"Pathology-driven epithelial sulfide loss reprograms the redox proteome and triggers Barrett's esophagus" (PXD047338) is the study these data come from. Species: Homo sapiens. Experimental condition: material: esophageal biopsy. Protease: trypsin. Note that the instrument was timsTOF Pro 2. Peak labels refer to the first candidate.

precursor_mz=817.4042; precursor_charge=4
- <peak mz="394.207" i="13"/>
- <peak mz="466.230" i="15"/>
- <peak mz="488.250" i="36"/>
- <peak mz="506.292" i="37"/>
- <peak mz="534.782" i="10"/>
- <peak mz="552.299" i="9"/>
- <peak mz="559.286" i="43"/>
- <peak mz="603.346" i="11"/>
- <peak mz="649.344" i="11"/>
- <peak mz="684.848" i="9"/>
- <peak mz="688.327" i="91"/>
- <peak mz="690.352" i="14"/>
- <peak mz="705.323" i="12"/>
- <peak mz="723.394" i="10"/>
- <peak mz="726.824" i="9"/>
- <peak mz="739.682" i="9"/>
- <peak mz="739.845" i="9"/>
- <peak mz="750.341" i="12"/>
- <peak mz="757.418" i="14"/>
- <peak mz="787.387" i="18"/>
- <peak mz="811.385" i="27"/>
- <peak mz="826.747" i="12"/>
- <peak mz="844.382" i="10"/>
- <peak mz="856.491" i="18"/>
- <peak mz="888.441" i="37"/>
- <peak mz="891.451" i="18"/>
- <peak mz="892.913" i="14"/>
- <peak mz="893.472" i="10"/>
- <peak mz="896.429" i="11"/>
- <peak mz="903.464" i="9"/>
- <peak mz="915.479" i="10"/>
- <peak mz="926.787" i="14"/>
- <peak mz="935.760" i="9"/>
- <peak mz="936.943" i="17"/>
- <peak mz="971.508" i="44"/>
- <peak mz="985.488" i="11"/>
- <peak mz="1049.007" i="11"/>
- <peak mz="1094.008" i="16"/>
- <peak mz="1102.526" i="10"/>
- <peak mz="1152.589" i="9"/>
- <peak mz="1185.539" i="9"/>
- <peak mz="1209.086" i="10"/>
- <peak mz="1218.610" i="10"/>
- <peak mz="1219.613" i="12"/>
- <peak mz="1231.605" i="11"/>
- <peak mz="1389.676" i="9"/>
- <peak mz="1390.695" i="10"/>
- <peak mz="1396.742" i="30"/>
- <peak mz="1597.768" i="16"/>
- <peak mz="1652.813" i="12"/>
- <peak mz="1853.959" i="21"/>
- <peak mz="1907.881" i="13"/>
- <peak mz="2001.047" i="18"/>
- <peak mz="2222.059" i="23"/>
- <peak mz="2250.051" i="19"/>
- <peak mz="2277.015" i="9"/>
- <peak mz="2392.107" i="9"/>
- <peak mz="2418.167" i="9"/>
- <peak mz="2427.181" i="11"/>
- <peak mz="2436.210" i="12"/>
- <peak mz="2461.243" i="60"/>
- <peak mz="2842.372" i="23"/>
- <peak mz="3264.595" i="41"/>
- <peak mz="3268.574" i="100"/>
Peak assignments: 488.250 y4+; 559.286 y5+ +A; 688.327 y6+ +E; 787.387 y7+ +V; 394.207 y7++; 888.441 y8+ +T; 705.323 y13++; 506.292 b4+; 603.346 b5+ +P; 757.418 b7+ +PG; 856.491 b8+ +V; 971.508 b9+ +D; 534.782 b10++ +P; 649.344 b12++ +TQ; 1396.742 b13+ +V; 723.394 y7-CH4SO+; 739.845 y14-H2O++; 1152.589 b11-NH3+; 690.352 b13-NH3++; 1231.605 b24-H2O++
ID: KYTLPPGVDPTQVSSSLSPEGTLTVEAPM[+15.9949]PK + an aluminium ion in place of three protons (+23.958 Da) (site open) (prob. 0.35)